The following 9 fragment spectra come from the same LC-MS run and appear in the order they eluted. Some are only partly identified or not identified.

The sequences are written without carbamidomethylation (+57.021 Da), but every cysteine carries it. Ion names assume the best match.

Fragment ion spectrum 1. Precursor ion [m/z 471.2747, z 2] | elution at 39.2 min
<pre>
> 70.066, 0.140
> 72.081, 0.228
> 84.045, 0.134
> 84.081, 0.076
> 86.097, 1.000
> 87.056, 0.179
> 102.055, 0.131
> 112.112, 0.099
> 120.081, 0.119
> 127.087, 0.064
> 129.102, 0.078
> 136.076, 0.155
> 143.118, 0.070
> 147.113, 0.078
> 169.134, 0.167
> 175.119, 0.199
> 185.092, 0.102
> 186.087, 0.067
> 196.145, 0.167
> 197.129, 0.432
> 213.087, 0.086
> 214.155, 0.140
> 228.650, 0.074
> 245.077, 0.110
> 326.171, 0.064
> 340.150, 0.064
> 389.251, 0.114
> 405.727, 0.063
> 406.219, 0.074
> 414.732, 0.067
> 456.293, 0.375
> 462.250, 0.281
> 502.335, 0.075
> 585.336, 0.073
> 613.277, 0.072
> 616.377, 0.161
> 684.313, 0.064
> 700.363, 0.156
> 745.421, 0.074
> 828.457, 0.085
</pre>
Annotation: no ion series assigned
Likeliest peptide: unidentified

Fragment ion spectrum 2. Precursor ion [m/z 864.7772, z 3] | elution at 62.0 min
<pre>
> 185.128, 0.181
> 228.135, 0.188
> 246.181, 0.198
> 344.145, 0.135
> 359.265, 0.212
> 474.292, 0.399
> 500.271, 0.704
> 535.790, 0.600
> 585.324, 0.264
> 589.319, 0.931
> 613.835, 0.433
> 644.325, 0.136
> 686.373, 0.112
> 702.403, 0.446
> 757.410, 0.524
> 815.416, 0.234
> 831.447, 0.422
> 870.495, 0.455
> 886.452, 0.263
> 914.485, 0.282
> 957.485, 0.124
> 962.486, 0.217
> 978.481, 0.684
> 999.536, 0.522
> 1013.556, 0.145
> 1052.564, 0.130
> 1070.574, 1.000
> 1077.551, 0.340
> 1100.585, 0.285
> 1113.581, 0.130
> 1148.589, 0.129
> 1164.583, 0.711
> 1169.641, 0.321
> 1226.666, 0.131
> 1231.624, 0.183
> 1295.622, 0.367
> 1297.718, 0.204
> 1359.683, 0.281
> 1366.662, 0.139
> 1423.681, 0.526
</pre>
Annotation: no ion series assigned
Likeliest peptide: unidentified

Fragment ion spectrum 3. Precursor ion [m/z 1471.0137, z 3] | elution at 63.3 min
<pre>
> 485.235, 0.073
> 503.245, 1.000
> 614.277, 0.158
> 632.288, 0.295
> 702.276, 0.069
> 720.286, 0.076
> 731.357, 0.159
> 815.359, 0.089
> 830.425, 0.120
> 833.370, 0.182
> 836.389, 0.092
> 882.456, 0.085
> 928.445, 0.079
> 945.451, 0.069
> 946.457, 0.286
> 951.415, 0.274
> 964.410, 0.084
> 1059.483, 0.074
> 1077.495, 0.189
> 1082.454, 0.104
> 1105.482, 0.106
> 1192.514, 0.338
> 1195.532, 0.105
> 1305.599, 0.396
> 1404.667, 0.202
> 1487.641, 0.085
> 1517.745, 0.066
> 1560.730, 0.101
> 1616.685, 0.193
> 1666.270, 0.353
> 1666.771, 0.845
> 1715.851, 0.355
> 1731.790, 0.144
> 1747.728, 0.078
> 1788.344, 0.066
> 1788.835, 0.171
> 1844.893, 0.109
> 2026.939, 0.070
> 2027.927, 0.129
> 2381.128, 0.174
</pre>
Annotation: 503.245 is y5 | 632.288 is y6 | 731.357 is y7 | 830.425 is y8 | 945.451 is y9 | 1105.482 is y10 | 720.286 is b7 | 833.370 is b8 | 946.457 is b9 | 485.235 is y5-H2O | 614.277 is y6-H2O | 702.276 is b7-H2O | 815.359 is b8-H2O | 882.456 is b9-CH4SO | 928.445 is b9-H2O
Likeliest peptide: GIEASDM[+15.9949]LLM[+15.9949]PDPNTANVDPFYEEPTLVLTCDVVEPSDGK
ID confidence: toss-up
Lower-ranked matches: none close

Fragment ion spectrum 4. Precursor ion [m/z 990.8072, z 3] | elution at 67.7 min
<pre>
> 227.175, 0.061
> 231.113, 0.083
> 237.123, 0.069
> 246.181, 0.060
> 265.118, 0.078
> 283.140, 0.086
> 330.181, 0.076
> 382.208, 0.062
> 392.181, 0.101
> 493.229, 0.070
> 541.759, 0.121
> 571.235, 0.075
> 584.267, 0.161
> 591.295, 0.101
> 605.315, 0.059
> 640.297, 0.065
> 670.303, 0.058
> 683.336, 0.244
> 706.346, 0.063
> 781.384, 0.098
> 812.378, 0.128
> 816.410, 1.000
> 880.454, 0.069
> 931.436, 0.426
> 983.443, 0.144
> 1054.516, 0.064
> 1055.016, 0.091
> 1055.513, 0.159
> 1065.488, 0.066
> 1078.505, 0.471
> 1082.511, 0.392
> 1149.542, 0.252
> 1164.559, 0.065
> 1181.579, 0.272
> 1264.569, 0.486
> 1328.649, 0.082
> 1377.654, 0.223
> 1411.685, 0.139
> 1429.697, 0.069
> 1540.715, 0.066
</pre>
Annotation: no ion series assigned
Likeliest peptide: not identified

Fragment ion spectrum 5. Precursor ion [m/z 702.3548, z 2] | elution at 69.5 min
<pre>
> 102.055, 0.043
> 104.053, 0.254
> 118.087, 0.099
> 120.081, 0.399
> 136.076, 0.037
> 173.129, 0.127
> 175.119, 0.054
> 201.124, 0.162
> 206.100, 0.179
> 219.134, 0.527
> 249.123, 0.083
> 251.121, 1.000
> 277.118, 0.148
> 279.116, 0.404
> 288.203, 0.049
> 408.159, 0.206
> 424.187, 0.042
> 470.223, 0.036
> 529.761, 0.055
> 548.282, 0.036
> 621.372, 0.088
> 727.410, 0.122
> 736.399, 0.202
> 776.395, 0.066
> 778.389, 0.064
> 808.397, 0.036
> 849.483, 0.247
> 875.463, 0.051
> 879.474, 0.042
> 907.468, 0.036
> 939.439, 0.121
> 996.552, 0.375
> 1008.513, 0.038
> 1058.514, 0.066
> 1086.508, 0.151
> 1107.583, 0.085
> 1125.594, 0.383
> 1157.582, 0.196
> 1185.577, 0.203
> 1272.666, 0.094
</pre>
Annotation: no ion series assigned
Likeliest peptide: not identified

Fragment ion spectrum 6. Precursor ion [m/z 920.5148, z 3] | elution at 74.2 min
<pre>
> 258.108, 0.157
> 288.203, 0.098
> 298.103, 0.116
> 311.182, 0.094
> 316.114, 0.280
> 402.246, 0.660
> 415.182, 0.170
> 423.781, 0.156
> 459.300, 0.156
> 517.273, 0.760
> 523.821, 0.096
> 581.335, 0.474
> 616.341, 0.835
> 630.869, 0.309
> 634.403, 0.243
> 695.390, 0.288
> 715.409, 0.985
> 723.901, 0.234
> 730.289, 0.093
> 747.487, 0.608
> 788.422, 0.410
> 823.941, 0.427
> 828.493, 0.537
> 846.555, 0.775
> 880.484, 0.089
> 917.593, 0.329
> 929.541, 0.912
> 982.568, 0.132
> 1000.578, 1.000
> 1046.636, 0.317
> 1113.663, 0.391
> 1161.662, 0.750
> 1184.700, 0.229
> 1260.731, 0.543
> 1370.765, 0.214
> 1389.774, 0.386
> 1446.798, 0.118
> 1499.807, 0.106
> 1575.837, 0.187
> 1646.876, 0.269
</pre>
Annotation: 715.409 is y6 | 828.493 is y7 | 1446.798 is y13 | 723.901 is y13^2 | 616.341 is b5 | 1646.876 is b15 | 823.941 is b15^2
Likeliest peptide: LEPYLLATAARNPHVADVLVEIAQR
ID confidence: toss-up
Lower-ranked matches: none close

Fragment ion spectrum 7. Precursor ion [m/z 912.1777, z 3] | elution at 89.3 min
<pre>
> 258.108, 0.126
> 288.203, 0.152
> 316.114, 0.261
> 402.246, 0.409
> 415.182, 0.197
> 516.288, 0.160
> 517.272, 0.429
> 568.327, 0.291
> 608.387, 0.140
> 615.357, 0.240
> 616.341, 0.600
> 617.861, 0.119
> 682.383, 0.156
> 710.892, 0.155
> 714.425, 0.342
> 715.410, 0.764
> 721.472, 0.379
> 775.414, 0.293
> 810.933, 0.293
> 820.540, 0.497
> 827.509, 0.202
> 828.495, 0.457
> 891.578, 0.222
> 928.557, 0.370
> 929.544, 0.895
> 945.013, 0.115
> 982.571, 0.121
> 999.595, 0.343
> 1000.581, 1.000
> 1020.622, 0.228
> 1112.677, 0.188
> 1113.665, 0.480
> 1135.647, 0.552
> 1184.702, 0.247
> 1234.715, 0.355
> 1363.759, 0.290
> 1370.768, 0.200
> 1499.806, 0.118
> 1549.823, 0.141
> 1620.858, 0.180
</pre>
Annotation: no ion series assigned
Likeliest peptide: no confident match

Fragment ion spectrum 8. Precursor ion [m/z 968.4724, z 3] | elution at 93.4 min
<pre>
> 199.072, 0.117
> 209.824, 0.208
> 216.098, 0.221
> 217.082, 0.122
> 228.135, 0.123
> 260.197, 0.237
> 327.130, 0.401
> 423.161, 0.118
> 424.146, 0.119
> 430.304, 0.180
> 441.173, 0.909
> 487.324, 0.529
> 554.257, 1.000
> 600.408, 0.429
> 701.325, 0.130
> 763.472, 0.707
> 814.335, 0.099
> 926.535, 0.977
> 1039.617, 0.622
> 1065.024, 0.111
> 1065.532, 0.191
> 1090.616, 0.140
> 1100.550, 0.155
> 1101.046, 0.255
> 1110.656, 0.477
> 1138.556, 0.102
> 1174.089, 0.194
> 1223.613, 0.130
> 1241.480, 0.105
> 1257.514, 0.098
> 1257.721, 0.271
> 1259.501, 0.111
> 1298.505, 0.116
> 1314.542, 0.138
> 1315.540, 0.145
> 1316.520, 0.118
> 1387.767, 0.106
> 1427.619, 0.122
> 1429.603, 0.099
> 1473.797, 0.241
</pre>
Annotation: no ion series assigned
Likeliest peptide: not identified

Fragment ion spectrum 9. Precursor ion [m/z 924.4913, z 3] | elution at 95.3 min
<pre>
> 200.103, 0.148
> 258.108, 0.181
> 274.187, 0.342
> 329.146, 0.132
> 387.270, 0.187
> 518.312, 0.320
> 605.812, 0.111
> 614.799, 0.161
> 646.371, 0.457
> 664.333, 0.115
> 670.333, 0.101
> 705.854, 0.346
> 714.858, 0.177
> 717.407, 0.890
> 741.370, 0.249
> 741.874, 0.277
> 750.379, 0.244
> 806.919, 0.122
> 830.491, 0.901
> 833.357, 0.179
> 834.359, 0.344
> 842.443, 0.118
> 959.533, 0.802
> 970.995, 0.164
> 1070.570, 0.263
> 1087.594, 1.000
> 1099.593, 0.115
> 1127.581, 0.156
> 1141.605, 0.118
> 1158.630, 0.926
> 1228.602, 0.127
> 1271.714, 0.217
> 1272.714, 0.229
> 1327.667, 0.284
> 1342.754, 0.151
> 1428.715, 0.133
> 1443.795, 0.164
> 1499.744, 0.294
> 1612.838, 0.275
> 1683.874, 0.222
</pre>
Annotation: no ion series assigned
Likeliest peptide: unassigned

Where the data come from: The sample derives from Cupriavidus necator H16. The sample: strain: H16 (DSM 428); genome: GCA_000009285.2; material: whole cells; setting: chemostat steady state; medium: minimal medium, ammonium limitation (fructose carbon source); dilution rate: 0.20 per hour. The protease here was trypsin. Instrument used: Q Exactive HF. Fragmentation used: HCD.